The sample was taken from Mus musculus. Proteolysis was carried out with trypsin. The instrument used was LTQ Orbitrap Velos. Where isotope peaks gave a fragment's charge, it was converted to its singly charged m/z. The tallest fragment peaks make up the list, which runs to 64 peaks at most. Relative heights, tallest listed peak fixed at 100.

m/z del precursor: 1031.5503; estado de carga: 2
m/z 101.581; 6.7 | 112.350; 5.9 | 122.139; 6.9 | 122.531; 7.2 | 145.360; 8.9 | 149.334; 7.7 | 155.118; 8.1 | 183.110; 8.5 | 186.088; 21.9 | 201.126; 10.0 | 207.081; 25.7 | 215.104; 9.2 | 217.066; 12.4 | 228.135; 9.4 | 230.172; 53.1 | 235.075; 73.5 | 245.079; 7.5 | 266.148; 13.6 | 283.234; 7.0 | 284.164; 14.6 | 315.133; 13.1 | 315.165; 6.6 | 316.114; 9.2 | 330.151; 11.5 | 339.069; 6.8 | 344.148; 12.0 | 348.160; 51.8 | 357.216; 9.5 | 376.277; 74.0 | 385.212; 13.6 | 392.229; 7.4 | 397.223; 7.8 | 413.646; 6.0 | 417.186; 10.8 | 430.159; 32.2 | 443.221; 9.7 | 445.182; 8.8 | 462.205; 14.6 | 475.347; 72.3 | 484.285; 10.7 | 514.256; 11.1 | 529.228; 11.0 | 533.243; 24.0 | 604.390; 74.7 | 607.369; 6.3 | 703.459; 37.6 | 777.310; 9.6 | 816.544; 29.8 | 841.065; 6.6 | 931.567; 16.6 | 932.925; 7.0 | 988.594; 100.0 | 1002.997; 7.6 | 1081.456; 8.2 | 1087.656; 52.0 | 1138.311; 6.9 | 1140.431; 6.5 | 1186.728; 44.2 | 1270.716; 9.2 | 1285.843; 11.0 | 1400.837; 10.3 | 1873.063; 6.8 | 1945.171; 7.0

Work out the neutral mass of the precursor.
Using (m/z − 1.00728) × 2, the mass is 2061.086 Da.

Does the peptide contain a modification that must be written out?
Yes. What should be reported: oxidation on M1 and a TMT 6/10/11-plex tag on K17.

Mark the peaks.
988.594 -> y7, 604.390 -> y3, 376.277 -> y1, 235.075 -> b2, 475.347 -> y2, 230.172 -> tag ion, 1087.656 -> y8, 348.160 -> b3, 1186.728 -> y9, 703.459 -> y4, 430.159 -> internal NAED, 816.544 -> y5, 207.081 -> a2, 533.243 -> b5, 186.088 -> internal NA, 931.567 -> y6, 462.205 -> b4, 284.164 -> b3-CH4SO, 385.212 -> internal VGDL, 315.133 -> internal NAE, 217.066 -> b2-H2O, 344.148 -> internal EDV, 330.151 -> b3-H2O, 1400.837 -> y11, 201.126 -> internal SI, 777.310 -> b7, 228.135 -> internal IN, 316.114 -> internal AED, 215.104 -> internal DV, 445.182 -> b4-NH3, 245.079 -> internal ED, 315.165 -> internal SIN

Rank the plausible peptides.
M(ox)SINAEDVVVGDLVEVK(tmt) (prob. 0.99)

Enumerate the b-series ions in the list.
b2, b3, b4, b5 and b7.

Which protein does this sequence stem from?
Sodium/potassium-transporting ATPase subunit alpha-1 (Atp1a1, Q8VDN2), residues 178 to 194.

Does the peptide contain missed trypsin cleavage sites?
No missed cleavages.